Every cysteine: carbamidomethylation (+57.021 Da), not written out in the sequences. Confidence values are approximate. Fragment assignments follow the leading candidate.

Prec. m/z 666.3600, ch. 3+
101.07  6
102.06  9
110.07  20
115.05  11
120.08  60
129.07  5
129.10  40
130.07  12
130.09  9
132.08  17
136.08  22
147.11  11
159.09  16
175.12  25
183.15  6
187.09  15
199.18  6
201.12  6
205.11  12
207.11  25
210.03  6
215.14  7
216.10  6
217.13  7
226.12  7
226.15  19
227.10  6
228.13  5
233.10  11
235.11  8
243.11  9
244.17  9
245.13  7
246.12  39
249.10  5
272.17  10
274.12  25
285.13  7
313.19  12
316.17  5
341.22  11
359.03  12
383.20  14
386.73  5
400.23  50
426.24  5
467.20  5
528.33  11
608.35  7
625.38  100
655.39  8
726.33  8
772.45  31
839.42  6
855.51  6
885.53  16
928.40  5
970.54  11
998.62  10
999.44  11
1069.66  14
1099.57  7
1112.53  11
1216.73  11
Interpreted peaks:
- 101.07: Imm-Q
- 110.07: Imm-H
- 120.08: Imm-F
- 159.09: Imm-W
- 175.12: y1
- 217.13: FP-28 internal
- 226.12: PQ internal
- 226.15: PK internal
- 243.11: NQ internal
- 245.13: FP internal
- 246.12: a2
- 274.12: b2
- 285.13: HF internal
- 313.19: y5^2
- 383.20: y3-17
- 386.73: y6^2
- 400.23: y3
- 528.33: y4
- 608.35: y5-17
- 625.38: y5
- 772.45: y6
- 885.53: y7
- 928.40: b7
- 998.62: y8
- 999.44: b8
- 1069.66: y9
- 1112.53: b9
- 1216.73: y10
Peptide call: SWNQQHFALLFPKPQR (90%)
Modifications: none; Monoisotopic mass: 1996.0431 Da; Precursor error: +7.5 ppm; Protein match: Cylicin-2 (CYLC2, Q14093); Position in protein: 27-42; Protein's organism: Homo sapiens; Observed mass: 1996.058 Da; Order not shown by the fragments: S1-W2, N3-H6, P14-Q15

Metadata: Taxon: Homo sapiens. Proteins were proteolysed with trypsin. Ion dissociation was performed by HCD.